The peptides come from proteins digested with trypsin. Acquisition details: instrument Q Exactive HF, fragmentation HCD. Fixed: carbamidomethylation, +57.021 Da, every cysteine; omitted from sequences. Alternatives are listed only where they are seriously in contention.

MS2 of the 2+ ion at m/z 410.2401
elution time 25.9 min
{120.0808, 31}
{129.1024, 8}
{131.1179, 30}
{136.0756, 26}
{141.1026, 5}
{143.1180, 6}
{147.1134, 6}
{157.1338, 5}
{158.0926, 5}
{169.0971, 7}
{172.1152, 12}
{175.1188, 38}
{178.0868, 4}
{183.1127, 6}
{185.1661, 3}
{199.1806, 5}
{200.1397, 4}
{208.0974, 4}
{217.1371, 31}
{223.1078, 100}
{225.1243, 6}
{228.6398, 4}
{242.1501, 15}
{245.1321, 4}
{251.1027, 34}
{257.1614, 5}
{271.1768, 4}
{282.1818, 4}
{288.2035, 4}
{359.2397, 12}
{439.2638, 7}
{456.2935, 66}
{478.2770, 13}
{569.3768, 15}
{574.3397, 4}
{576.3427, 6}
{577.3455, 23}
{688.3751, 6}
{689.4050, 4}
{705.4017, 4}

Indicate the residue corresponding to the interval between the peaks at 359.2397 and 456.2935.
Difference 97.0538, in line with proline (P) (residue mass 97.0528).

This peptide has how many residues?
Residues: 7.

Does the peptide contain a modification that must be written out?
No, none.

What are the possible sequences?
1. SYIPALR (99%)

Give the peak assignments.
175.12,y1
288.20,y2
359.24,y3
456.29,y4
569.38,y5
251.10,b2
158.09,y1-NH3
271.18,y2-NH3
439.26,y4-NH3
223.11,a2
141.10,int PA-CO
169.10,int PA
282.18,int IPA
136.08,imm(Y)

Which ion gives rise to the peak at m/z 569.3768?
m/z: 569.3768 | Ion: y5 | Description: the last 5 residues (IPALR), charge 1+

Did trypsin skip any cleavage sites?
None.

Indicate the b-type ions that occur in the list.
b2.